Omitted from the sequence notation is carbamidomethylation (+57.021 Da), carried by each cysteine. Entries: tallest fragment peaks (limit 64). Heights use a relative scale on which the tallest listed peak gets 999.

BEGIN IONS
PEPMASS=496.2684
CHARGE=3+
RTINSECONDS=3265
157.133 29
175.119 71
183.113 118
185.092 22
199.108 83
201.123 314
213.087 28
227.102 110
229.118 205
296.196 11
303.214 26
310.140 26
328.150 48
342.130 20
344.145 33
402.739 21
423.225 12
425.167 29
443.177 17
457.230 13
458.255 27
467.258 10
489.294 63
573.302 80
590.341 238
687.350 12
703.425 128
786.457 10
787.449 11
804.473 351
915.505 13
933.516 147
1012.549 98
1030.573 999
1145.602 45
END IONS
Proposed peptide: LDIDPETITWKR
Confidence: confident, 99%
Error: +0.4 ppm
Explained intensity: 94%
Backbone bonds with an ion: 11 of 11
Protein match: C-1-tetrahydrofolate synthase, cytoplasmic (SMACR_06300, A0A8S9A023)
Residues: 724-735
Measured neutral mass: 1485.783 Da
Order not shown by the fragments: none
Fragment matches: y8 at 1030.573, y6 at 804.473, a2 at 201.123, y4 at 590.341, b2 at 229.118, y7 at 933.516, y5 at 703.425, int(PE) at 227.102, y8-H2O at 1012.549, int(PE-CO) at 199.108, y9^2+ at 573.302, y1 at 175.119, y3 at 489.294, int(PET) at 328.150, y9 at 1145.602, int(DID) at 344.145, int(DP) at 213.087, y7-H2O^2+ at 458.255, int(PET-H2O) at 310.140, y2 at 303.214, int(DP-CO) at 185.092, y6^2+ at 402.739, int(DPE) at 342.130, int(DPET) at 443.177, y7-H2O at 915.505, b4 at 457.230, y11^2+ at 687.350, y6-NH3 at 787.449, y6-H2O at 786.457, y7^2+ at 467.258

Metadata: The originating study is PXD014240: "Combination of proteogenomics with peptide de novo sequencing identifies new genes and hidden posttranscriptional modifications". The sample is from Sordaria macrospora. Experimental condition: strain: R19027 (wild type); genotype: wild type; genome: PRJNA391581; material: mycelium; time: 7 days; medium: BMM liquid medium; method: trypsin digestion, pH 8. The sample was digested using trypsin.